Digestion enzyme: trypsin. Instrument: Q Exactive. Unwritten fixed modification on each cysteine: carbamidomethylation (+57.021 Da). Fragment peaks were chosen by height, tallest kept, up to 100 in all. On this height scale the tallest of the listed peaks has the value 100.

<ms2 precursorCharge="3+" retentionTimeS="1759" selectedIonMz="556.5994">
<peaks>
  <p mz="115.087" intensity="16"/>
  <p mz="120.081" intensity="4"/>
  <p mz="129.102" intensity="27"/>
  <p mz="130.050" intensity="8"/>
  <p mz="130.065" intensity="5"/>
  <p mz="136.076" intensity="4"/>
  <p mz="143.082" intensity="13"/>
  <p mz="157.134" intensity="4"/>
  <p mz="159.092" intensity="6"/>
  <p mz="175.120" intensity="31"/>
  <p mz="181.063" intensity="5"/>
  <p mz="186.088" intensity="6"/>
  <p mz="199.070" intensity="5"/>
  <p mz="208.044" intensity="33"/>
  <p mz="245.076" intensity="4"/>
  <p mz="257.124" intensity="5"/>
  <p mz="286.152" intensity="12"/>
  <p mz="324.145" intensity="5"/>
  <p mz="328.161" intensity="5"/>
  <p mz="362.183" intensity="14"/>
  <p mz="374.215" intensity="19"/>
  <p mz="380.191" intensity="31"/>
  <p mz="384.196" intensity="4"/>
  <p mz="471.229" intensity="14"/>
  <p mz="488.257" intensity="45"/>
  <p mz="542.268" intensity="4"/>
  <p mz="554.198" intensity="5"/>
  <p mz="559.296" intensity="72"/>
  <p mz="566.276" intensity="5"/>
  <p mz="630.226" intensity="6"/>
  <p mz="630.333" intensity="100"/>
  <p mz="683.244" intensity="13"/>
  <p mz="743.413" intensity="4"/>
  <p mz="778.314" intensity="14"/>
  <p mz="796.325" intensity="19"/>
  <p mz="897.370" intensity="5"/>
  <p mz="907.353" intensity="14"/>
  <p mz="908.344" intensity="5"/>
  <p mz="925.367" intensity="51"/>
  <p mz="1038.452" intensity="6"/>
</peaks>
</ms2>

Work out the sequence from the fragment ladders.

Precursor m/z 556.5994, charge 3+, neutral mass 1666.776 Da.

From a start of water plus a proton (19.018), the y ions read from the C-terminal end:
y1 175.120: +156.102 = R
y3 374.215: +199.095 = a gap that could be A + Q
y4 488.257: +114.042 = N
y5 559.296: +71.039 = A
y6 630.333: +71.037 = A
y7 743.413: +113.080 = L/I
End of the y ladder to MH+: 924.37 = an unread stretch

b ions read from the N-terminal end; the starting point is a proton (1.007):
b? 380.191: +379.184 = an unread stretch
b? 566.276: +186.085 = W
b? 796.325: +230.049 = a gap consistent with D + D
b? 925.367: +129.042 = E
b? 1038.452: +113.085 = L/I

Combined: [gap 379.184]W[gap 230.049]ELAAN[gap 199.095]R. These steps give only the mass of each gap. L is written for L/I.

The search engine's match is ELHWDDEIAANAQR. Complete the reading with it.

- ELH: calculated 379.186, observed 379.184
- DD: calculated 230.054, observed 230.049
- AQ: calculated 199.096, observed 199.095
Calculated mass 1666.770 Da; observed 1666.776 Da.

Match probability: 99%
Peak identities: {"internal AA-CO": 115.087, "internal AA": 143.082, "immonium W": 159.092, "y1": 175.120, "internal AN": 186.088, "internal DE": 245.076, "internal AAN": 257.124, "y2-NH3": 286.152, "internal HW": 324.145, "internal AANA": 328.161, "b3-H2O": 362.183, "y3": 374.215, "b3": 380.191, "y4-NH3": 471.229, "y4": 488.257, "y5-NH3": 542.268, "internal HWDD": 554.198, "y5": 559.296, "b4": 566.276, "y6": 630.333, "y7": 743.413, "b6-H2O": 778.314, "b6": 796.325, "a7": 897.370, "b7-H2O": 907.353, "b7": 925.367, "b8": 1038.452}